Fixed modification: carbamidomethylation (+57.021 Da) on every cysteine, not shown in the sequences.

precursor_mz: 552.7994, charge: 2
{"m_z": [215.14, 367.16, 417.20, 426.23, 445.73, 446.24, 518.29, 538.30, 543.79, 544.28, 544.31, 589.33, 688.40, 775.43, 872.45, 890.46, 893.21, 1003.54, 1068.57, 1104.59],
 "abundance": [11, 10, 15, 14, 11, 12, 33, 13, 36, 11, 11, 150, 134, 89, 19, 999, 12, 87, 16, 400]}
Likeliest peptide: TLDSVAK[hydroxyisobutyryl]ER
Confidence in the match: 0.90
Modified residues: hydroxyisobutyrylation on K7
Chemical formula: C46H81N13O18
Precursor mass error: +1.8 ppm
Cleavages seen: 6 of 8
Species: Mus musculus
Residues whose order the peaks leave open: K7-R9
Identified fragments: 890.46 is y_7, 1104.59 is p, 589.33 is y_4, 688.40 is y_5, 775.43 is y_6, 1003.54 is y_8, 543.79 is p-H2O^2+, 518.29 is y_3, 872.45 is y_7-H2O, 417.20 is b_4, 446.24 is y_7^2+ isotope, 544.28 is p-NH3^2+, 215.14 is b_2, 445.73 is y_7^2+

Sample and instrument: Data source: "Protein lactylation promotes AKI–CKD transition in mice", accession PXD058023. Species sampled: Mus musculus. Recorded for this sample: material: kidney. Enzymatic digestion was performed using trypsin. Measured on timsTOF Pro. Fragment peaks have been charge-reduced to 1+ wherever their charge could be determined.